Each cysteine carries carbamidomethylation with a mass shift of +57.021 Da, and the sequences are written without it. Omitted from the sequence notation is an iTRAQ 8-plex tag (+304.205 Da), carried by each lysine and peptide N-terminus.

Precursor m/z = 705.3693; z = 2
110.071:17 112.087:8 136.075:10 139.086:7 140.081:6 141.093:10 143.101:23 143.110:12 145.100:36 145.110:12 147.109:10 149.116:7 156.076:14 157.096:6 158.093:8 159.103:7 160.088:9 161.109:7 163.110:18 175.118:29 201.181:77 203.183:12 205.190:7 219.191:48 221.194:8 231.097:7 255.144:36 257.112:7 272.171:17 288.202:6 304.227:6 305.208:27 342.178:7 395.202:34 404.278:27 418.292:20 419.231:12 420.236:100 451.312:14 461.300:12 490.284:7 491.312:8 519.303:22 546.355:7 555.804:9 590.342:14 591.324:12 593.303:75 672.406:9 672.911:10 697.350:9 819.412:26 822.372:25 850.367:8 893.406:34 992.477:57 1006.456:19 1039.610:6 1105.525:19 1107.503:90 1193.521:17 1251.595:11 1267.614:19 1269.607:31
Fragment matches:
| m/z | ion |
|---|---|
| 175.12 | y1 |
| 395.20 | y3 |
| 850.37 | y8 |
| 1006.46 | y10 |
| 404.28 | b1 |
| 461.30 | b2 |
| 158.09 | y1-NH3 |
| 112.09 | Imm-R-NH3 |
| 136.08 | Imm-Y |
Proposed peptides: {"VGVGPGEDGYR": "probable, 90%"}
Mods: only the fixed ones
Precursor error: -0.9 ppm
Matched intensity: 12%
Bonds covered: 5 of 10
Protein: Putative fibrillin-2-like (C7M84_002386, A0A3R7PW33)
Protein positions: 959-969
Species: Penaeus vannamei
Precursor neutral mass: 1408.724 Da
Stretches of unproven order: G4-D8, G9-Y10

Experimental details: Taxonomy: Penaeus vannamei. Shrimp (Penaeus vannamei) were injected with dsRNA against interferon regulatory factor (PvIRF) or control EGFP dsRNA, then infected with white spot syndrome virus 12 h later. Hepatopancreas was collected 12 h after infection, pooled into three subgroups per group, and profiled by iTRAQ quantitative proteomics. Sample conditions: material: hepatopancreas; treatment: white spot syndrome virus infection; time: 12 h post infection. Proteins were cut into peptides with trypsin. Data acquired on Q Exactive HF.